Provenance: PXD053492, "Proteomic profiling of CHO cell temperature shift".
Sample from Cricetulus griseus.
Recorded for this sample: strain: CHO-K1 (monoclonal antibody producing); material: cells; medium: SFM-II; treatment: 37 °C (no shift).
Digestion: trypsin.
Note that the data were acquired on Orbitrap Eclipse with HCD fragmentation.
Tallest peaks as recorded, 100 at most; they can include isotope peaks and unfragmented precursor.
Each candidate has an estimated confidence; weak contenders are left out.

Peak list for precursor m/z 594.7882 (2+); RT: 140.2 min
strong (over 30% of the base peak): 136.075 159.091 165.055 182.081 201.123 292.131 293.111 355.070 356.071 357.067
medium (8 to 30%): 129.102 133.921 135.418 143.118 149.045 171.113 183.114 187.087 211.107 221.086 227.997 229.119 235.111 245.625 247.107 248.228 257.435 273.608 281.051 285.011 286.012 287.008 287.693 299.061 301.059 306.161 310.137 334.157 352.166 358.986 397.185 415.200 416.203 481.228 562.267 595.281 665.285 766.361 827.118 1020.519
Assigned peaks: 182.081 -> y1 +Y, 310.137 -> y2 +Q, 229.119 -> b2 +EV, 415.200 -> b3 +W, 562.267 -> b4 +F, 766.361 -> b6 +FG, 292.131 -> y2-H2O, 293.111 -> y2-NH3, 211.107 -> b2-H2O, 397.185 -> b3-H2O, 201.123 -> a2, 143.118 -> GL-CO internal, 171.113 -> GL internal, 306.161 -> WF-CO internal, 334.157 -> WF internal, 352.166 -> FFG internal, 481.228 -> WFF internal, 136.075 -> imm Y, 159.091 -> imm W, 416.203 -> b3 iso1
Putative peptide: EVWFFGLQY, confident
PTMs: none
Formula: C61H77N11O14
Error: -2.8 ppm
Intensity explained: 49%
Bonds covered: 6 of 8
Measured neutral mass: 1187.562 Da
Order not shown by the fragments: E1-V2, F5-G6